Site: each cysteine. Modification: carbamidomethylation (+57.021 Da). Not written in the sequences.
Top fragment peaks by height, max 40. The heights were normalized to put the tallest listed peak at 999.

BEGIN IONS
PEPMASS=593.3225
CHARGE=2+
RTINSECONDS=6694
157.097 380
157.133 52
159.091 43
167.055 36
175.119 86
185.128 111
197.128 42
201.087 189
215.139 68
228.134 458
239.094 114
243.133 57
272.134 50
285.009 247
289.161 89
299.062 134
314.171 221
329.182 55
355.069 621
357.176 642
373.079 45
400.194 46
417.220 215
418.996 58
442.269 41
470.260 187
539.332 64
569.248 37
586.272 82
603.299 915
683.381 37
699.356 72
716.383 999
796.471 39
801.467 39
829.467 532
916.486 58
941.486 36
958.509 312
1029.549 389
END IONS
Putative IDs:
- [+43.0058]-LAEIIWQNR (high)
Modifications: carbamylation on the N-terminus | Formula: C53H84N16O15 | Monoisotopic mass: 1184.6302 Da | Precursor mass error: +0.2 ppm | Matched intensity: 78% | Bonds covered: 8 of 8 | Precursor neutral mass: 1184.630 Da | Order not shown by the fragments: none
Assignments: b1 (157.10) | Imm-W (159.09) | y1 (175.12) | internal-AE (201.09) | internal-EI-CO (215.14) | b2 (228.13) | internal-EI (243.13) | y2-NH3 (272.13) | y2 (289.16) | internal-AEI (314.17) | a3 (329.18) | b3 (357.18) | y3-NH3 (400.19) | y3 (417.22) | b4 (470.26) | y4-NH3 (586.27) | y4 (603.30) | y5-NH3 (699.36) | y5 (716.38) | y6 (829.47) | y7-NH3 (941.49) | y7 (958.51) | y8 (1029.55)

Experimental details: Source organism: Homo sapiens. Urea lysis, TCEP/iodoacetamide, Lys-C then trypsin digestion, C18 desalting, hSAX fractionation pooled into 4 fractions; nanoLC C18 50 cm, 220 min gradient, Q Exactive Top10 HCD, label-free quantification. The sample: strain: NB4; material: cells; medium: RPMI-1640; method: label-free nanoLC-MS/MS, Q Exactive, Top10 HCD. The digestion used trypsin. The fragmentation method was HCD.